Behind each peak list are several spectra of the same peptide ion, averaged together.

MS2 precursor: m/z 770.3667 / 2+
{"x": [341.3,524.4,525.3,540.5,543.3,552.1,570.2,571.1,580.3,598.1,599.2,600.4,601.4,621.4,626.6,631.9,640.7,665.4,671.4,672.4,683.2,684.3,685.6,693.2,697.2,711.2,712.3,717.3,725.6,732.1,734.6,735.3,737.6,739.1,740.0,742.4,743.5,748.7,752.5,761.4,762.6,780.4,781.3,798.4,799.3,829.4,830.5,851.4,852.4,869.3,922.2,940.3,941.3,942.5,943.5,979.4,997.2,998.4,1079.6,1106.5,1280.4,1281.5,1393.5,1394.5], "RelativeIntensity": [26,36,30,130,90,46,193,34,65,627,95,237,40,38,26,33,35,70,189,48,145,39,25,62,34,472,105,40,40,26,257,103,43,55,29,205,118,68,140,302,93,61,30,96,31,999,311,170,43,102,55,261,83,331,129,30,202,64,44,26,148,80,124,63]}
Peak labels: y4+ = 543.3 | y5+ +G = 600.4 | y6+ +A = 671.4 | y7+ +A = 742.4 | y8+ +S = 829.4 | y9+ +I = 942.5 | y10+ +H = 1079.6 | y10++ = 540.5 | b5+ = 598.1 | b6+ +I = 711.2 | b7+ +S = 798.4 | b8+ +A = 869.3 | b9+ +A = 940.3 | b12+ +GPW = 1280.4 | b13+ +L = 1393.5 | b6-H2O+ = 693.2 | b10-H2O+ = 979.4 | a5+ = 570.2 | a6+ = 683.2 | p-H2O++ = 761.4 | b5+ iso1 = 599.2 | y5+ iso1 = 601.4 | y6+ iso1 = 672.4 | b6+ iso1 = 712.3 | y7+ iso1 = 743.5 | b7+ iso1 = 799.3 | y8+ iso1 = 830.5 | b9+ iso1 = 941.3 | y9+ iso1 = 943.5 | b12+ iso1 = 1281.5 | b13+ iso1 = 1394.5
Candidate peptides: {"C[+39.9949]TTDHISAAGPWLK": "99%"}
Calculated monoisotopic mass: 1538.7188 Da
Cleavages seen: 9 of 13
Order not shown by the fragments: C1-D4, P11-W12

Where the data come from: The sample originates from Schizosaccharomyces pombe. The peptide ions were fragmented by CID. Expect fragment mass errors of up to 0.5 m/z.